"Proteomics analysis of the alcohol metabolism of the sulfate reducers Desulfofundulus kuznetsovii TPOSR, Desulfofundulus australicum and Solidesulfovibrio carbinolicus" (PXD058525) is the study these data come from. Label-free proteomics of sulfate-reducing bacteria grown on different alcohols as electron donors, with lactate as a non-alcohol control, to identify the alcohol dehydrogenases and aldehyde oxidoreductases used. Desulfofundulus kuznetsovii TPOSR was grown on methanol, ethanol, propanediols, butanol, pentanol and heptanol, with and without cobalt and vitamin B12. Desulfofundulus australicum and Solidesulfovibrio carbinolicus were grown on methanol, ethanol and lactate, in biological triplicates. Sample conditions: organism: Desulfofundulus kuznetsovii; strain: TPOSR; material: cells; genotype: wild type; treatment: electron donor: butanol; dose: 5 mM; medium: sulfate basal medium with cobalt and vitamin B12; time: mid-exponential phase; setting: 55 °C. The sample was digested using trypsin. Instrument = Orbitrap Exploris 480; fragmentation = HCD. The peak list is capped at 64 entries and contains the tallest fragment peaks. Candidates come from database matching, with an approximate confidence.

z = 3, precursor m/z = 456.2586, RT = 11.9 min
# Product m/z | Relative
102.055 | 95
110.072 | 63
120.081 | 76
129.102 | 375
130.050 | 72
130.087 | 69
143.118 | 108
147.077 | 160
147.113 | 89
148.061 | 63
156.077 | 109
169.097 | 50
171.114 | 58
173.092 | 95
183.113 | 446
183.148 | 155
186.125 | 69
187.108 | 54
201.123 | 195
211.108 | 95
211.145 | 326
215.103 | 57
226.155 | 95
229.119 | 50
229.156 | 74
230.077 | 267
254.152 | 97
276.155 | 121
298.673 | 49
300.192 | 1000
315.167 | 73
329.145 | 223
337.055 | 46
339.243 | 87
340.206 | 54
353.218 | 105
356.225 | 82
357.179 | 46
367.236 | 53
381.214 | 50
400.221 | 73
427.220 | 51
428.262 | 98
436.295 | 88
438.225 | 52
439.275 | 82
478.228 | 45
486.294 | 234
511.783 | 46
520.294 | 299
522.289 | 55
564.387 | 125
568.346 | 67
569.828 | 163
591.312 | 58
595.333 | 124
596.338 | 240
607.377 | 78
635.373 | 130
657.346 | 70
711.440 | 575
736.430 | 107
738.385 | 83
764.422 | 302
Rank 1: EVVDNVPKPIKE
P(correct): 99%
Elemental formula: C61H103N15O20 | Calculated mass: 1365.7504 Da | Error: +2.6 ppm | Matched intensity: 42%
Matched peaks: {"y1": 148.06, "y2": 276.16, "y4": 486.29, "y6": 711.44, "y6^2": 356.23, "y9^2": 520.29, "y10^2": 569.83, "b2": 229.12, "y1-H2O": 130.05, "y9-NH3^2": 511.78, "b2-H2O": 211.11, "a1": 102.06, "a2": 201.12, "a3": 300.19, "internal VDN": 329.15, "internal KPI": 339.24, "internal PKPI": 436.30, "internal PKPIK": 564.39}